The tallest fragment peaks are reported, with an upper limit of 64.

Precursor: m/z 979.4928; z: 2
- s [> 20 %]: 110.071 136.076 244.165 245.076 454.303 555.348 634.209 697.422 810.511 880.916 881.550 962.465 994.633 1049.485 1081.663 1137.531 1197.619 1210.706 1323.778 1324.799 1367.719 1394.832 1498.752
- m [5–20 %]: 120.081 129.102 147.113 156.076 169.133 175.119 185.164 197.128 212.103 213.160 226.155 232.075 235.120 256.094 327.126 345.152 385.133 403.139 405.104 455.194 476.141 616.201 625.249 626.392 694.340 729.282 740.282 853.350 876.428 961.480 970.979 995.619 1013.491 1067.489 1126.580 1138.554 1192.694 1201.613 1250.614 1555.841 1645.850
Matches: {"NPTFMGLALHC(cam)IANVGSR": "probable"}
Modified residues: carbamidomethylation on C11
Calculated mass: 1956.9662 Da
Matched intensity: 15%
Cleavages seen: 9 of 17
Protein's organism: Bos taurus
Order not fixed by the main ion series: N1-P2, G6-L7, C11-S17
Labelled peaks: 110.07 [imm(H)], 120.08 [imm(F)], 175.12 [y1], 212.10 [b2], 876.43 [y8], 970.98 [prec-NH3 2+], 1013.49 [y9], 1126.58 [y10], 1197.62 [y11], 1367.72 [y13], 1498.75 [y14], 1645.85 [y15]
Probably mixed in: GTDEC(cam)AIESIALAATPIPK, charge 2, m/z 979.00; its peaks: 147.11 [y1], 244.17 [y2], 454.30 [y4], 555.35 [y5], 634.21 [b6], 697.42 [y7], 810.51 [y8], 881.55 [y9], 994.63 [y10], 1081.66 [y11], 1210.71 [y12], 1394.83 [y14]

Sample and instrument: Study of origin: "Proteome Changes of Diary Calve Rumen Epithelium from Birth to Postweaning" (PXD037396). Sample from Bos taurus. Sample conditions: strain: Holstein; material: rumen epithelium. The enzyme used for digestion was trypsin. Run on Q Exactive HF, fragmented with HCD.